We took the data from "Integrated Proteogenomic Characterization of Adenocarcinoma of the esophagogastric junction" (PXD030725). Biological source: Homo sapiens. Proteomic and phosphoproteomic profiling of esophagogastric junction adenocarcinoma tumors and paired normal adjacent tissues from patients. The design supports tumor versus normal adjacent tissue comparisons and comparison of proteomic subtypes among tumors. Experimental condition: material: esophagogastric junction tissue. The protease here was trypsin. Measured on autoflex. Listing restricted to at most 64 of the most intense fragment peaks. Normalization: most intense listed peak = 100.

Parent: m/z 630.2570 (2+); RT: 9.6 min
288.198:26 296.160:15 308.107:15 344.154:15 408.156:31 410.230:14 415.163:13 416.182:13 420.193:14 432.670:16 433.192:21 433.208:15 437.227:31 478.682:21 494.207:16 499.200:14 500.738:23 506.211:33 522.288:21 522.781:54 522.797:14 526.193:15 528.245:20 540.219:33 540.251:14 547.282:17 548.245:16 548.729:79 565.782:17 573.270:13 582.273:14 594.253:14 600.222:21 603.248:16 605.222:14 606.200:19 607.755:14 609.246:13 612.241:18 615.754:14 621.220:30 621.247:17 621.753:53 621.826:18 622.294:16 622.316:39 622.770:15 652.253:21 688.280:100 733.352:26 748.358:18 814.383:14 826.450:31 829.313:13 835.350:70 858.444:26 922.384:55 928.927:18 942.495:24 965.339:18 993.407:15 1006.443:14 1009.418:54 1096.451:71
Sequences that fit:
- YSSSFC[Carbamidomethyl]THDR	0.99
Mods: carbamidomethylation on C6
Elemental formula: C52H74N16O19S
Theoretical neutral mass: 1258.5037 Da
Error: -3.4 ppm
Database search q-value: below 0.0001
From protein: Thymidine kinase, cytosolic (TK1, P04183)
Protein positions: 61-70
Species: Homo sapiens
Interpreted peaks:
528.245 → y4
688.280 → y5
835.350 → y6
922.384 → y7
1009.418 → y8
1096.451 → y9
548.729 → y9(2+)
540.219 → y9-17(2+)
621.247 → prec-18(2+)
621.753 → prec-17(2+)